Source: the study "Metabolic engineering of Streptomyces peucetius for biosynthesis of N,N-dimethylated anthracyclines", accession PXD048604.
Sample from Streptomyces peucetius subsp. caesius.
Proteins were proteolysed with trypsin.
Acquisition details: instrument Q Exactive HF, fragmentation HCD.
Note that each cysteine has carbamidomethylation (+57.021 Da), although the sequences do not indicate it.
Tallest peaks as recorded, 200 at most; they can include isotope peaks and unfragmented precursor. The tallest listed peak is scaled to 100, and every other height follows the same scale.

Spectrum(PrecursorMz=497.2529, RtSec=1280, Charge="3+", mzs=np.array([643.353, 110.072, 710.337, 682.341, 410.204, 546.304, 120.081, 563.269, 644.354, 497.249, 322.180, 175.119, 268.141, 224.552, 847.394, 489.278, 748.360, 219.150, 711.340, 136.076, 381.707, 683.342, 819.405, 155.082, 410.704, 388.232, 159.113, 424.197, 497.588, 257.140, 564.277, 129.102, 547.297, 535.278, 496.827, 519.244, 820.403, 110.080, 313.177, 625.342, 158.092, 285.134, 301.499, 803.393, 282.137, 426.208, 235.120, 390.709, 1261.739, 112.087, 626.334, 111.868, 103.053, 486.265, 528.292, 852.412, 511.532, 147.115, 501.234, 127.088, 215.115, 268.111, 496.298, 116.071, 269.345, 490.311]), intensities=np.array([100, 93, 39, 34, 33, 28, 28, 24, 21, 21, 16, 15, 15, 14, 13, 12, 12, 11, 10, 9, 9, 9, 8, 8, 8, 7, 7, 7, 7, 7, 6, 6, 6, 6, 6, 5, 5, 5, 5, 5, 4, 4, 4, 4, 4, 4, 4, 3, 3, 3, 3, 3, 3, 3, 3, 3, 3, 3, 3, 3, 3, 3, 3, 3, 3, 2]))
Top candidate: (-17.03)-QRGTHFHPGTGVGR
P(correct): 99%
Modifications: cyclisation to pyroglutamate on the N-terminus
Formula: C64H96N24O18
Matched intensity: 79%
Backbone bonds with an ion: 9 of 13
Taxon: Streptomyces peucetius
Observed mass: 1488.737 Da
Residues the ladder does not order: Q1-R2, G3-T4, G11-G13
Fragment assignments: [(175.119, "y(1)"), (388.232, "y(4)"), (489.278, "y(5)"), (546.304, "y(6)"), (643.353, "y(7)"), (322.180, "y(7)(2+)"), (390.709, "y(8)(2+)"), (268.141, "b(2)"), (426.208, "b(4)"), (563.269, "b(5)"), (282.137, "b(5)(2+)"), (710.337, "b(6)"), (847.394, "b(7)"), (424.197, "b(7)(2+)"), (501.234, "b(9)(2+)"), (158.092, "y(1)-NH3"), (215.115, "y(2)-NH3"), (528.292, "y(6)-H2O"), (625.342, "y(7)-H2O"), (626.334, "y(7)-NH3"), (313.177, "y(7)-H2O(2+)"), (381.707, "y(8)-H2O(2+)"), (535.278, "a(5)"), (682.341, "a(6)"), (819.405, "a(7)"), (497.249, "precursor(3+)"), (127.088, "PG-CO internal"), (155.082, "PG internal"), (235.120, "HP internal"), (257.140, "HF-CO internal"), (285.134, "HF internal"), (519.244, "HFHP internal"), (110.072, "imm. H"), (112.087, "imm. R-NH3"), (120.081, "imm. F"), (497.588, "precursor(3+)+i"), (564.277, "b(5)+i"), (644.354, "y(7)+i"), (683.342, "a(6)+i"), (711.340, "b(6)+i"), (820.403, "a(7)+i")]